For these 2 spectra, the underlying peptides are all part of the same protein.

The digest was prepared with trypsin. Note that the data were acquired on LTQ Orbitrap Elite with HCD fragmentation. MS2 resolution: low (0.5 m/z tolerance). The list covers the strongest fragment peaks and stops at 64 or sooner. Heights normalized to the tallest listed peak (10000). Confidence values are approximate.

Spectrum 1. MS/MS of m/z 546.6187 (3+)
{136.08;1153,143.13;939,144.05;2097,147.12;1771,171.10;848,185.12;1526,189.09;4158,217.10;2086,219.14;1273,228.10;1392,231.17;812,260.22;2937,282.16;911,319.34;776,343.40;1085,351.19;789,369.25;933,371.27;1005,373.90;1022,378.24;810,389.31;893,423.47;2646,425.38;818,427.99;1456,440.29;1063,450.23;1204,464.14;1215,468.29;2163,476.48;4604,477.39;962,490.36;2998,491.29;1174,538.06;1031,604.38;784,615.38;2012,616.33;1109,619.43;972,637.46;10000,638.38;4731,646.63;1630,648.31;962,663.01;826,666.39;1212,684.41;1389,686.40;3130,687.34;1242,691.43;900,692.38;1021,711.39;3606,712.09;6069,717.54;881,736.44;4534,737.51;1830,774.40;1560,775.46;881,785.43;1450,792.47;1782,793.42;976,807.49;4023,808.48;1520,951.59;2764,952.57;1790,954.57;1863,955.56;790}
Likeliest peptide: DTPPSSVFAVFTELK 99%
Assignments: 147.12: y1+, 260.22: y2+, 389.31: y3+, 490.36: y4+, 637.46: y5+, 319.34: y5++, 736.44: y6+, 807.49: y7+, 954.57: y8+, 663.01: y12++, 711.39: y13++, 217.10: b2+, 684.41: b7+, 371.27: y3-H2O+, 189.09: a2+, 491.29: y4+ isotope, 638.38: y5+ isotope, 737.51: y6+ isotope, 808.48: y7+ isotope, 955.56: y8+ isotope

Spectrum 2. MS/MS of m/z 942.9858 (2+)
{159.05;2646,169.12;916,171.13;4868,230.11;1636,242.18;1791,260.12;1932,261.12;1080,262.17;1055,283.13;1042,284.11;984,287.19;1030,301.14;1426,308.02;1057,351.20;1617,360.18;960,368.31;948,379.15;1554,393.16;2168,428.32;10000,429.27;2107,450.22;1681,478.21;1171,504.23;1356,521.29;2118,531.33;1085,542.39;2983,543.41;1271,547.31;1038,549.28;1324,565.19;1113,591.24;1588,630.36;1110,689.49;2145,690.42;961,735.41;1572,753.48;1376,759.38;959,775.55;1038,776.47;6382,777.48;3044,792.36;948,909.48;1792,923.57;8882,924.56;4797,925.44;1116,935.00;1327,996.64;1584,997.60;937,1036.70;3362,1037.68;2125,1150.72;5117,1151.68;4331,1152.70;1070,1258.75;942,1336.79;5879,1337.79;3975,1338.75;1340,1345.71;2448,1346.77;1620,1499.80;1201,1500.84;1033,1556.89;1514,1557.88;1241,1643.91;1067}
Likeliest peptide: AVASGYWNLFSFNPALK 99%
Assignments: 260.12: y2+, 428.32: y4+, 542.39: y5+, 689.49: y6+, 776.47: y7+, 923.57: y8+, 1036.70: y9+, 1150.72: y10+, 1336.79: y11+, 1499.80: y12+, 1556.89: y13+, 1643.91: y14+, 171.13: b2+, 242.18: b3+, 549.28: b6+, 735.41: b7+, 759.38: y7-NH3+, 368.31: b5-H2O+, 531.33: b6-H2O+, 521.29: a6+, 159.05: immonium W, 429.27: y4+ isotope, 543.41: y5+ isotope, 690.42: y6+ isotope, 777.48: y7+ isotope, 924.56: y8+ isotope, 1037.68: y9+ isotope, 1151.68: y10+ isotope, 1337.79: y11+ isotope, 1500.84: y12+ isotope, 1557.88: y13+ isotope

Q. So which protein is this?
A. Pyruvate:ferredoxin oxidoreductase (Ccel_0016, B8I3S7, Ruminiclostridium cellulolyticum).

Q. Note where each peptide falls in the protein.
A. DTPPSSVFAVFTELK (369-383), AVASGYWNLFSFNPALK (1102-1118).

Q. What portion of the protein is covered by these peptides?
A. The sequence coverage is 32 of 1183 residues, equal to 3%.